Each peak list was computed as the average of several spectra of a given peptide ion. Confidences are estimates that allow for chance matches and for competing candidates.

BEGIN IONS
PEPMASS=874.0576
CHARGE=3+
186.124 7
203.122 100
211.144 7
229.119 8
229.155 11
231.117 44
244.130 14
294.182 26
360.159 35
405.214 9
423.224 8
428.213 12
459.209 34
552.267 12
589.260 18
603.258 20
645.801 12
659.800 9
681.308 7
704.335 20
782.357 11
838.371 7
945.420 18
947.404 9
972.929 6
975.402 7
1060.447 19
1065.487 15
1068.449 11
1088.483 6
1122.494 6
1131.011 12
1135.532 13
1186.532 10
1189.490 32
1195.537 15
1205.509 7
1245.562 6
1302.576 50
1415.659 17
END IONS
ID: MVEMGKYDNHLLEDYTEEEFK, probability 99%
Modifications: none
Chemical formula: C115H170N26O40S2
Share of listed intensity explained: 76%
Order not fixed by the main ion series: M1-V2, G5-K6, Y7-N9, F20-K21
Peak identities: [(294.182, "y2"), (423.224, "y3"), (552.267, "y4"), (681.308, "y5"), (782.357, "y6"), (945.420, "y7"), (1060.447, "y8"), (1189.490, "y9"), (1302.576, "y10"), (1415.659, "y11"), (972.929, "y15 2+"), (1065.487, "y17 2+"), (1131.011, "y18 2+"), (1195.537, "y19 2+"), (231.117, "b2"), (360.159, "b3"), (1068.449, "b9"), (1205.509, "b10"), (603.258, "b10 2+"), (659.800, "b11 2+"), (838.371, "b14 2+"), (405.214, "y3-H2O"), (1122.494, "y18-NH3 2+"), (1186.532, "y19-H2O 2+"), (203.122, "a2"), (186.124, "int(GK)"), (229.119, "int(VE)")]

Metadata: Sample organism: Escherichia coli. How were the ions fragmented? By HCD.